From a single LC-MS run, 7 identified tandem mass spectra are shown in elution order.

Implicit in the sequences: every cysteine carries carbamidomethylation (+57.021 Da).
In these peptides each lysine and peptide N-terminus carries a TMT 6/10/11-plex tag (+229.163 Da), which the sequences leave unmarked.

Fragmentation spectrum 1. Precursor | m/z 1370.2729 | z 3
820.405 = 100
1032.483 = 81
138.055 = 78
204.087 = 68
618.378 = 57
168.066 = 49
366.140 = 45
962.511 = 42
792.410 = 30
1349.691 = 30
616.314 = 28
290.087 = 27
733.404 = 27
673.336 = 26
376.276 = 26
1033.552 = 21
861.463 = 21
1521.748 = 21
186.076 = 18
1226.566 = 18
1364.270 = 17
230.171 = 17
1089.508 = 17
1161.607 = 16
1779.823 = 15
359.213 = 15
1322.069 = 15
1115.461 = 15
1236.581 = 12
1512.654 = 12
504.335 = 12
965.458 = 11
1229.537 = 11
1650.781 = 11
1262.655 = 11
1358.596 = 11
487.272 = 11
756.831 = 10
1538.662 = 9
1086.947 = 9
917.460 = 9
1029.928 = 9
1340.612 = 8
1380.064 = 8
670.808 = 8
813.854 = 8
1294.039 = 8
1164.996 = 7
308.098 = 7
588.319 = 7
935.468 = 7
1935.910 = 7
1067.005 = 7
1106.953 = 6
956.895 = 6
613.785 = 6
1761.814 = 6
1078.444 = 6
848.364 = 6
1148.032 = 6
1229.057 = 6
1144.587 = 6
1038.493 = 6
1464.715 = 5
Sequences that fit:
1. EQEGFPN(deam)GHNGDNSSEENGVEEGDSTQATQDNQK selected as M+1: highly likely
Molecular formula: C159[13C]8H253N47[15N]2O72 | Share of listed intensity explained: 69% | Protein's organism: Mus musculus | Observed mass: 4107.797 Da (M+1 peak)
Fragment annotation:
mz,ion
230.17,intact tag
359.21,b1
376.28,y1
487.27,b2
504.34,y2
588.32,a3
613.79,b9++
616.31,b3
618.38,y3
670.81,b10++
673.34,b4
733.40,y4
756.83,b12++
792.41,a5
813.85,b13++
820.41,b5
848.36,b14-H2O++
861.46,y5
917.46,b6
956.90,b16-NH3++
962.51,y6
1029.93,b17++
1032.48,b7
1033.55,y7
1078.44,b18-NH3++
1086.95,b18++
1089.51,b8
1106.95,b19-NH3++
1115.46,b19++
1144.59,y8-NH3
1161.61,y8
1165.00,b20++
1226.57,b9
1262.66,y9
1294.04,b22++
1340.61,b10
1349.69,y10
1364.27,precursor-NH3+++
1380.06,b24++
1464.72,y11
1512.65,b12
1521.75,y12
1538.66,y27++
1650.78,y13
1761.81,y14-H2O
1779.82,y14
1935.91,y16

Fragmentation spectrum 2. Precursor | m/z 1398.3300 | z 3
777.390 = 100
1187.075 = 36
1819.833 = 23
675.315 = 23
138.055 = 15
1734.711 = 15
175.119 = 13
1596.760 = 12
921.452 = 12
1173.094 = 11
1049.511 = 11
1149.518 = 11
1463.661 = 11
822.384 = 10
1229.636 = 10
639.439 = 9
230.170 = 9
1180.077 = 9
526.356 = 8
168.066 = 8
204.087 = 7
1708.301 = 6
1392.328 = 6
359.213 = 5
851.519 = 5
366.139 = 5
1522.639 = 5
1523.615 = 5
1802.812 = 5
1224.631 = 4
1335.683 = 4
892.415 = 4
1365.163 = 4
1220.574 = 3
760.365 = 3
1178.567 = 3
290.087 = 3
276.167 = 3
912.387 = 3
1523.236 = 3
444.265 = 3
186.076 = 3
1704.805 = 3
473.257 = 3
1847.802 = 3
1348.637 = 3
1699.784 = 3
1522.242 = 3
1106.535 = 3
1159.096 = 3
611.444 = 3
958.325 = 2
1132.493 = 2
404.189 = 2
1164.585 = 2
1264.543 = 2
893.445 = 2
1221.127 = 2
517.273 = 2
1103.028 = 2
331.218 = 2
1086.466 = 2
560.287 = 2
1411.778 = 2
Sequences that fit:
1. ENSDFVQGNGADLQDPAKIPDEEDQEDPYLNDR selected as M+1: almost certain
Molecular formula: C172[13C]8H273N45[15N]2O68 | Share of listed intensity explained: 81% | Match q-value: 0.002 | Protein's organism: Mus musculus | Observed mass: 4191.968 Da (M+1 peak)
Fragment annotation:
mz,ion
175.12,y1
230.17,intact tag
331.22,a1
359.21,b1
404.19,y3
473.26,b2
517.27,y4
526.36,PAK internal
560.29,b3
639.44,PAKI internal
675.32,b4
760.37,y6-NH3
777.39,y6
822.38,b5
851.52,PAKIPD internal
892.42,y7
921.45,b6
1049.51,b7
1103.03,y16++
1106.54,b8
1132.49,y9-NH3
1149.52,y9
1164.59,b18-NH3++
1173.09,b18++
1178.57,y18-NH3++
1187.08,y18++
1220.57,b9
1221.13,b19-NH3++
1229.64,b19++
1264.54,y10
1335.68,b21++
1348.64,b11
1365.16,y21++
1392.33,precursor-NH3+++
1463.66,b12
1522.24,b24++
1522.64,y12
1699.78,b27-NH3++
1704.81,b14
1708.30,b27++
1734.71,y14
1802.81,b15-NH3
1819.83,b15
1847.80,y15

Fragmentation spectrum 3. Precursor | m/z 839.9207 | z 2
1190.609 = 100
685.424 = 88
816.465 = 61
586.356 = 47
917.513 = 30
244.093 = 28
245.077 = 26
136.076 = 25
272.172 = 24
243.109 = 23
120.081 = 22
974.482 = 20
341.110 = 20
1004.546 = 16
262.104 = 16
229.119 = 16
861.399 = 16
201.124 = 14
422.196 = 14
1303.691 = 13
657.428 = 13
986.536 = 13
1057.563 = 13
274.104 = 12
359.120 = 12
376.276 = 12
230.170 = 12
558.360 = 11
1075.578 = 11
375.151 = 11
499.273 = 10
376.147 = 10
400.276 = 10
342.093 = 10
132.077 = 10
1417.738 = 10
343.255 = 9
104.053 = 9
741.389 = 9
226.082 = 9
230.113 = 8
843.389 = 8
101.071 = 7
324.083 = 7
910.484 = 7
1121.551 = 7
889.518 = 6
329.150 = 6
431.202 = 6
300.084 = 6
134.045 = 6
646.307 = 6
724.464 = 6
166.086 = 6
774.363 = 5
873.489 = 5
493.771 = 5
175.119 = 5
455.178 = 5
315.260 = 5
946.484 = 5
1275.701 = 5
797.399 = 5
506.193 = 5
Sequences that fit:
1. LGWVMTSADLNQD: almost certain
Molecular formula: C70[13C]4H116N17[15N]O24S | Share of listed intensity explained: 68% | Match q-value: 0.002 | Protein's organism: Mus musculus | Observed mass: 1677.827 Da | Cleavage: one end was not made by the enzyme
Fragment annotation:
mz,ion
101.07,imm. Q
104.05,imm. M
134.05,y1
201.12,DL-CO internal
229.12,DL internal
230.17,intact tag
243.11,NQ internal
244.09,y2-H2O
245.08,y2-NH3
262.10,y2
274.10,SAD internal
315.26,a1
343.26,b1
359.12,y3-NH3
375.15,TSAD internal
376.15,y3
400.28,b2
558.36,a3
586.36,b3
657.43,a4
685.42,b4
816.47,b5
889.52,a6
917.51,b6
986.54,b7-H2O
1004.55,b7
1057.56,b8-H2O
1075.58,b8
1190.61,b9
1275.70,a10
1303.69,b10
1417.74,b11

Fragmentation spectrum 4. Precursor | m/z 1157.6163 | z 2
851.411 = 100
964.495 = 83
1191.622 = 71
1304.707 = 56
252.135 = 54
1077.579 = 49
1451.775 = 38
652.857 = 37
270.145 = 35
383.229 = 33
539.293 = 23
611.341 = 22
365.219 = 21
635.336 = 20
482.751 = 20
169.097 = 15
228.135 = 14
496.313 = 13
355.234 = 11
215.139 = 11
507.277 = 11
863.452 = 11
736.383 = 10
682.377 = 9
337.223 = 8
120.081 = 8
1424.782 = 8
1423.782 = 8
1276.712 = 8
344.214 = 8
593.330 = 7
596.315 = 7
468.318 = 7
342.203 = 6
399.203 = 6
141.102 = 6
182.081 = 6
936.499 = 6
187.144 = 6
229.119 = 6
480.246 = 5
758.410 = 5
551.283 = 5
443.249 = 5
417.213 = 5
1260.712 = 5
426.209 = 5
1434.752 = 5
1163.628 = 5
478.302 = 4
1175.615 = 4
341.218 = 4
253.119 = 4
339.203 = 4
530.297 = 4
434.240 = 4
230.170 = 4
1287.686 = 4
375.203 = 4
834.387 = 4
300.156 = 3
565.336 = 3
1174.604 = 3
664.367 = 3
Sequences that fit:
1. NYQTDIINLFPATLIDAY: almost certain
Molecular formula: C105[13C]4H165N22[15N]O32 | Share of listed intensity explained: 79% | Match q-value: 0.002 | Protein's organism: Mus musculus | Observed mass: 2313.218 Da | Cleavage: one end was not made by the enzyme
Fragment annotation:
mz,ion
120.08,imm. F
141.10,PA-CO internal
169.10,PA internal
182.08,y1
187.14,TL-CO internal
215.14,TL internal
228.14,IN internal
229.12,DI internal
230.17,intact tag
252.14,PAT-H2O internal
253.12,y2
270.15,PAT internal
300.16,IDA internal
341.22,IIN internal
342.20,DII internal
344.21,b1
375.20,NLF internal
383.23,PATL internal
417.21,FPAT internal
443.25,TDII internal
496.31,PATLI internal
507.28,b2
611.34,PATLID internal
635.34,b3
736.38,b4
834.39,b5-NH3
851.41,b5
863.45,y8
936.50,a6
964.50,b6
1077.58,b7
1163.63,a8
1174.60,b8-NH3
1175.62,b8-NH3 M+1
1191.62,b8
1276.71,a9
1287.69,b9-NH3
1304.71,b9
1423.78,a10
1424.78,a10 M+1
1434.75,b10-NH3
1451.78,b10

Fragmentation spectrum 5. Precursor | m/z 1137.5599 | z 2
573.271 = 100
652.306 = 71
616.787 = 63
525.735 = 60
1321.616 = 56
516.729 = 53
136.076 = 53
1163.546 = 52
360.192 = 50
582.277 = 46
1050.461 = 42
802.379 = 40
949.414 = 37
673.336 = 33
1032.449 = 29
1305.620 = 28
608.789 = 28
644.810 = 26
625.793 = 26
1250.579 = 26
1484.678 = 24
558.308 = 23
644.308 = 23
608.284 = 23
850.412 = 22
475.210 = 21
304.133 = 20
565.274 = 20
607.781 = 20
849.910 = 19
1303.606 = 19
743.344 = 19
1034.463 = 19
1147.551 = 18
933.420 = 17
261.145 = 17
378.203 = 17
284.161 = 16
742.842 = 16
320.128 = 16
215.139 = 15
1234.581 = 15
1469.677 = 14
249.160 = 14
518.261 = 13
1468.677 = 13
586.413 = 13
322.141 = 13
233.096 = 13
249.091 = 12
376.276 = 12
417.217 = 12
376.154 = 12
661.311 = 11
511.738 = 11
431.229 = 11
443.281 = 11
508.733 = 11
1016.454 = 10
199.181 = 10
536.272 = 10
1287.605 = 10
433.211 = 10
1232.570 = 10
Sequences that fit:
1. GGVDDEM(ox)TLSAYITMALLE: almost certain
Molecular formula: C95[13C]4H161N20[15N]O35S2 | Share of listed intensity explained: 37% | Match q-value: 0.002 | Observed mass: 2273.105 Da | Cleavage: one end was not made by the enzyme
Fragment annotation:
mz,ion
136.08,imm. Y
261.15,y2
304.13,TMA internal
322.14,SAY internal
360.19,YIT-H2O internal
378.20,YIT internal
417.22,ITMA internal
443.28,b3
558.31,b4
673.34,b5
802.38,b6
949.41,b7
1032.45,b8-H2O
1050.46,b8
1163.55,b9
1232.57,b10-H2O
1250.58,b10
1303.61,b11-H2O
1321.62,b11
1484.68,b12

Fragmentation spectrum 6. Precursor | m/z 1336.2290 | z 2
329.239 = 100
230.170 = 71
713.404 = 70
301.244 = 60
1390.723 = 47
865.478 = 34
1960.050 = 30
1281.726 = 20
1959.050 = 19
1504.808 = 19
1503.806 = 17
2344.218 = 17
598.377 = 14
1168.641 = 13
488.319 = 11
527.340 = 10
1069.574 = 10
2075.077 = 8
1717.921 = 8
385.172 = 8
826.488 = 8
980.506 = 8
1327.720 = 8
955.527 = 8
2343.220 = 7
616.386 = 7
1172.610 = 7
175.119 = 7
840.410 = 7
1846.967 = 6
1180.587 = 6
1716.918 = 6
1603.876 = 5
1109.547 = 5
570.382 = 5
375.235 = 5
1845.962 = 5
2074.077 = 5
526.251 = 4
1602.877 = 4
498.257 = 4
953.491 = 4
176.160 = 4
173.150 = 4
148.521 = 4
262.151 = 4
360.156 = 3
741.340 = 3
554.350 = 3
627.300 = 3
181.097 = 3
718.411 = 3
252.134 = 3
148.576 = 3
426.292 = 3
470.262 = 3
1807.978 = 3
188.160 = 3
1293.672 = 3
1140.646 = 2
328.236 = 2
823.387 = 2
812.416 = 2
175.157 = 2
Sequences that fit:
1. VPTAN(deam)LENVLPLAEDFTEILSR: almost certain
Molecular formula: C117[13C]4H196N27[15N]O39 | Share of listed intensity explained: 91% | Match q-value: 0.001 | Protein's organism: Mus musculus | Observed mass: 2670.443 Da
Fragment annotation:
mz,ion
175.12,y1
230.17,intact tag
262.15,y2
301.24,a1
329.24,b1
375.24,y3
385.17,PTAN(deam) internal
426.29,b2
488.32,y4
498.26,PTAN(deam)L internal
526.25,PLAED internal
527.34,b3
570.38,a4
598.38,b4
627.30,PTAN(deam)LE internal
713.40,b5
718.41,y6
826.49,b6
865.48,y7
955.53,b7
980.51,y8
1069.57,b8
1109.55,y9
1140.65,a9
1168.64,b9
1180.59,y10
1281.73,b10
1293.67,y11
1327.72,precursor-NH3++
1390.72,y12
1503.81,y13
1504.81,y13 M+1
1602.88,y14
1603.88,y14 M+1
1716.92,y15
1717.92,y15 M+1
1845.96,y16
1846.97,y16 M+1
1959.05,y17
1960.05,y17 M+1
2074.08,y18
2075.08,y18 M+1
2343.22,y21
2344.22,y21 M+1

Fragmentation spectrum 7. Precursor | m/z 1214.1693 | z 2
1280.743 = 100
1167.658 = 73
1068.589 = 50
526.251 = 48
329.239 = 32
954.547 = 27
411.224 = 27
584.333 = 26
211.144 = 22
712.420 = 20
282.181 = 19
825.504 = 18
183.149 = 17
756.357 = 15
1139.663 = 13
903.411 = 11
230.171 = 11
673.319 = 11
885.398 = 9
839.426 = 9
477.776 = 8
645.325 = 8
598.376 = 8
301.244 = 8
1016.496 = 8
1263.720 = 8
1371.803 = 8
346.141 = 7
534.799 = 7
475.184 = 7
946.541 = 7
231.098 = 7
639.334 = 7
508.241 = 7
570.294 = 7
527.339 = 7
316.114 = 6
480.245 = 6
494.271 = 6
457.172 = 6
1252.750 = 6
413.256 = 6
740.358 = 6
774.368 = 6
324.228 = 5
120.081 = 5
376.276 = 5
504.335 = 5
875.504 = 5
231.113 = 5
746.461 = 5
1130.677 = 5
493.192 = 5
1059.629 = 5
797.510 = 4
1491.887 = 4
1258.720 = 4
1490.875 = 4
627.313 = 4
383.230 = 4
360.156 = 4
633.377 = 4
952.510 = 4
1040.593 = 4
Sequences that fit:
1. VPTANLENVLPLAEDFTEIL: almost certain
Molecular formula: C108[13C]4H180N23[15N]O35 | Share of listed intensity explained: 70% | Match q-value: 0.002 | Protein's organism: Mus musculus | Observed mass: 2426.324 Da | Cleavage: one end was not made by the enzyme
Fragment annotation:
mz,ion
120.08,imm. F
183.15,LP-CO internal
211.14,LP internal
230.17,intact tag
231.10,TE internal
282.18,PLA internal
301.24,a1
316.11,AED internal
324.23,LPL internal
329.24,b1
411.22,PLAE internal
493.19,EDFT internal
526.25,PLAED internal
527.34,b3
598.38,b4
673.32,PLAEDF internal
712.42,b5
797.51,a6
825.50,b6
954.55,b7
1040.59,a8
1068.59,b8
1139.66,a9
1167.66,b9
1252.75,a10
1263.72,b10-NH3
1280.74,b10
1490.88,b12
1491.89,b12 M+1

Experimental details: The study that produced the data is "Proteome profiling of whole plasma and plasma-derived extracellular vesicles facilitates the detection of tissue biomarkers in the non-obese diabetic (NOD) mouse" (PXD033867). The material is from Mus musculus. Plasma from pre-diabetic NOD mice (a type 1 diabetes model) was profiled as whole depleted plasma and as plasma-derived extracellular vesicle fractions. The aim was to test whether parallel analysis increases proteome depth and helps find tissue-enriched proteins. Sample details: strain: NOD; fraction: HiRIEF fraction 01. Proteins were digested with trypsin. Acquisition: HCD on Q Exactive HF.